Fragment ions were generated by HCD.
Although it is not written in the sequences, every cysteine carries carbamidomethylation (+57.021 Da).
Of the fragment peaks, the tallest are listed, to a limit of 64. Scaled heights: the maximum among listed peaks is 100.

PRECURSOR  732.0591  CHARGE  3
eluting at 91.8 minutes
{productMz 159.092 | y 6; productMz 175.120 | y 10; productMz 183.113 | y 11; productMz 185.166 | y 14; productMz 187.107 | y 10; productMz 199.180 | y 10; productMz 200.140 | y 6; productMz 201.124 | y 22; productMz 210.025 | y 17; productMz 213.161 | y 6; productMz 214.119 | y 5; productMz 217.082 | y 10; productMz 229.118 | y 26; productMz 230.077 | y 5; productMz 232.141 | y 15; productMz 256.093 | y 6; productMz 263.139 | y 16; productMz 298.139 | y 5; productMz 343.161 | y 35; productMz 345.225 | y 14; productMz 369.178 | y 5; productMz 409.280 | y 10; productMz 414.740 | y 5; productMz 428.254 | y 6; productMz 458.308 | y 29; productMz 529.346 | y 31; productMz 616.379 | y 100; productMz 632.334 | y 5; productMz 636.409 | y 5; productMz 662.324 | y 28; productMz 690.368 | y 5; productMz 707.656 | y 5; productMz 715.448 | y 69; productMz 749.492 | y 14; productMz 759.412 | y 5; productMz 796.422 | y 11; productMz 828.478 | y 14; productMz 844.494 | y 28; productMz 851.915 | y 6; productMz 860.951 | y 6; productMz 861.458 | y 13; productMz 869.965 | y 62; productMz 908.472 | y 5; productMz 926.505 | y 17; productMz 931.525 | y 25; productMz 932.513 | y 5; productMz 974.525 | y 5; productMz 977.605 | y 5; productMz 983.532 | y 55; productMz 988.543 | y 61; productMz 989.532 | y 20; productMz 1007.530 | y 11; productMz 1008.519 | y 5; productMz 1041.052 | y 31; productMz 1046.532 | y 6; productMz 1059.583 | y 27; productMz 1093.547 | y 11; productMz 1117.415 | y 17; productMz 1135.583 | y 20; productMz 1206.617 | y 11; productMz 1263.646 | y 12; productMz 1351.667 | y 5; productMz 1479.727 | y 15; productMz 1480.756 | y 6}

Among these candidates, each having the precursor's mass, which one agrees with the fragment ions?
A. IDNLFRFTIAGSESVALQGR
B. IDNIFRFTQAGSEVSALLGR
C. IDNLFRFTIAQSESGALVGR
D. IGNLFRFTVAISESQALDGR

B; IDNIFRFTQAGSEVSALLGR.

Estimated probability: 0.99
What each peak is: {"y6": 616.379, "y7": 715.448, "y16++": 869.965, "y10": 988.543, "y18++": 983.532, "b3": 343.161, "y5": 529.346, "y19++": 1041.052, "y4": 458.308, "y8": 844.494, "y11": 1059.583, "b2": 229.118, "y9": 931.525, "a2": 201.124, "b8-H2O": 989.532, "b9": 1135.583, "y17++": 926.505, "b13": 1479.727, "y2": 232.141, "y3": 345.225, "y16-NH3++": 861.458, "b11": 1263.646, "b8": 1007.530, "b10": 1206.617, "y15++": 796.422, "int(SE)": 217.082, "int(VS)": 187.107, "y1": 175.120, "y16-H2O++": 860.951, "int(DN)": 230.077, "b6": 759.412, "y18-H2O++": 974.525, "b11++": 632.334}